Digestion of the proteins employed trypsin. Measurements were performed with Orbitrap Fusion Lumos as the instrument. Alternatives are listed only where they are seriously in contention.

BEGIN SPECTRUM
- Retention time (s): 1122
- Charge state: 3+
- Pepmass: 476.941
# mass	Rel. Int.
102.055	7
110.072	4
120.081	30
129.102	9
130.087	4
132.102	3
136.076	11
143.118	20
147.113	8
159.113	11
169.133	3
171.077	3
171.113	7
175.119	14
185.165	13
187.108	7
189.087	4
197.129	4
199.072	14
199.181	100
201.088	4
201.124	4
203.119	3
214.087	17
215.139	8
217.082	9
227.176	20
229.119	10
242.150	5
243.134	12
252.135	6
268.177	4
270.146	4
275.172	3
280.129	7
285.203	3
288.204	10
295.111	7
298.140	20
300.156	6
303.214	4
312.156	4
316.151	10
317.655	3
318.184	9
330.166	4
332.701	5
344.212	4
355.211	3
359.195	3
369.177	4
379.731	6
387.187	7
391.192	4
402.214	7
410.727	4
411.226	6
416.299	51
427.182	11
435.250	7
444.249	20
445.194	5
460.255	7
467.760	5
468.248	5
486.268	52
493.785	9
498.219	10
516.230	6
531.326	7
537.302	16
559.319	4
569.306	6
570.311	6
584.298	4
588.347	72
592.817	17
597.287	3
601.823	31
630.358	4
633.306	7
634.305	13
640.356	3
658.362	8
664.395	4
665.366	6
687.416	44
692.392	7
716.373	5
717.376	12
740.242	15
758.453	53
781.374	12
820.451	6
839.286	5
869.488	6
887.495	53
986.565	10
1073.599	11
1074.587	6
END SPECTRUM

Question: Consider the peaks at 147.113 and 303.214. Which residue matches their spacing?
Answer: Between the peaks lies a gap of 156.101, matching arginine (R), for which the residue mass is 156.101.

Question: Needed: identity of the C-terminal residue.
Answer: Lysine, K.

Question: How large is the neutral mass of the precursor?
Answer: Taking the proton mass 1.00728 off the m/z and then multiplying by 3 gives 1427.801 Da.

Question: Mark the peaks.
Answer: 147.113 is y1 +K; 303.214 is y2 +R; 416.299 is y3 +L; 531.326 is y4 +D; 588.347 is y5 +G; 687.416 is y6 +V; 344.212 is y6^2; 758.453 is y7 +A; 379.731 is y7^2; 887.495 is y8 +E; 444.249 is y8^2; 986.565 is y9 +V; 493.785 is y9^2; 1073.599 is y10 +S; 537.302 is y10^2; 601.823 is y11^2 +E; 658.362 is y12^2 +I; 227.176 is b2 +LI; 129.102 is y1-H2O; 130.087 is y1-NH3; 285.203 is y2-H2O; 869.488 is y8-H2O; 435.250 is y8-H2O^2; 592.817 is y11-H2O^2; 199.181 is a2; 143.118 is AV-CO internal; 159.113 is SV-CO internal; 171.113 is AV internal; 187.108 is SV internal; 189.087 is ES-CO internal; 199.072 is ES-H2O internal; 201.088 is EA internal; 201.124 is VE-CO internal; 215.139 is IE-CO internal; 217.082 is ES internal; 229.119 is VE internal; 243.134 is IE internal; 298.140 is ESV-H2O internal; 300.156 is VEA internal; 312.156 is IES-H2O internal; 316.151 is ESV internal; 330.166 is IES internal; 387.187 is SVEA internal; 445.194 is ESVE internal; 102.055 is imm(E)

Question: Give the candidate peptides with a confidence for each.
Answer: LIESVEAVGDLRK
Match probability: 99%

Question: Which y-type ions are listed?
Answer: y1, y2, y3, y4, y5, y6, y7, y8, y9, y10, y11 and y12.

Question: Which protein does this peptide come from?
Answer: Methyl-accepting chemotaxis protein (VC_1898, Q9KQV0), residues 485 to 497.

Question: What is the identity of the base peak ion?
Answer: The signal at m/z 199.181 is annotated a2: the first 2 residues (LI), charge 1+, minus CO.

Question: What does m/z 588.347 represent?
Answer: The ion observed at m/z 588.347 is y5. It represents the last 5 residues (GDLRK), charge 1+.